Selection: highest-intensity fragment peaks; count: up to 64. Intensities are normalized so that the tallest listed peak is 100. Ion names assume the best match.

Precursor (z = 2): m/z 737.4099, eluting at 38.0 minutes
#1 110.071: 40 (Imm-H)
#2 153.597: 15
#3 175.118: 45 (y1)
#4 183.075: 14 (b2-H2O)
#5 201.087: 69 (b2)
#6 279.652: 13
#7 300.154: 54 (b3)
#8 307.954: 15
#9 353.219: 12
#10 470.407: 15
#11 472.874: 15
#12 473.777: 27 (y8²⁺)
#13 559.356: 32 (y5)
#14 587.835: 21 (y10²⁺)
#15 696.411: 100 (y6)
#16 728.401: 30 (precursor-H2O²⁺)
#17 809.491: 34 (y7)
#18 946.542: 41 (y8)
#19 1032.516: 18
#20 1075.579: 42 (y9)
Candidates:
  EAVVEHLHGTILR (prob. 0.99)
Calculated monoisotopic mass: 1472.8100 Da; Matched intensity: 84%; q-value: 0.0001; Protein match: Putative Histidine kinase family (NITMOv2_2701, A0A0K2GER9); Protein's organism: Nitrospira moscoviensis; Measured neutral mass: 1472.805 Da

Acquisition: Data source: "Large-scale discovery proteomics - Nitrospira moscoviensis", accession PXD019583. Source species: Nitrospira moscoviensis. Enzymatic digestion was performed using trypsin. Mass spectrometer: Q Exactive.